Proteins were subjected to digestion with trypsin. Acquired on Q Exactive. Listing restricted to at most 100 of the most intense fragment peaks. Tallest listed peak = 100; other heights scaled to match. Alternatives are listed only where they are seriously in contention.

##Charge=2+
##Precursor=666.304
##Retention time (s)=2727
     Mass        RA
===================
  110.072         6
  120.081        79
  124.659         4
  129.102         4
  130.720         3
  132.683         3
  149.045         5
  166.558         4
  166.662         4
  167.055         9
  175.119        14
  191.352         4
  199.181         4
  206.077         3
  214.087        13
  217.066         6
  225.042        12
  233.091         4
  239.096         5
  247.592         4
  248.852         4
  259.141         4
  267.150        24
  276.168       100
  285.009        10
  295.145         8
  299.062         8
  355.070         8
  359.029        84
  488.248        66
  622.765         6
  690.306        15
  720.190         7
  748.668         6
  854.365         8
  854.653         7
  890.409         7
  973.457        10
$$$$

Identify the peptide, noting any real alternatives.
1. FFM[Oxidation]SLSDPDTR [firm, 99%]

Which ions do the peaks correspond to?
{"175.119": "y1+", "276.168": "y2+", "488.248": "y4+", "690.306": "y6+", "295.145": "b2+", "259.141": "y2-NH3+", "973.457": "y9-CH4SO+", "267.150": "a2+", "120.081": "immonium F"}

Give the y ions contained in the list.
y1, y2, y4 and y6.

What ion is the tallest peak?
m/z: 276.168 | Ion: y2+ | Description: the last 2 residues (TR), charge 1+

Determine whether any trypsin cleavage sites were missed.
No site was missed.

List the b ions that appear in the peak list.
b2.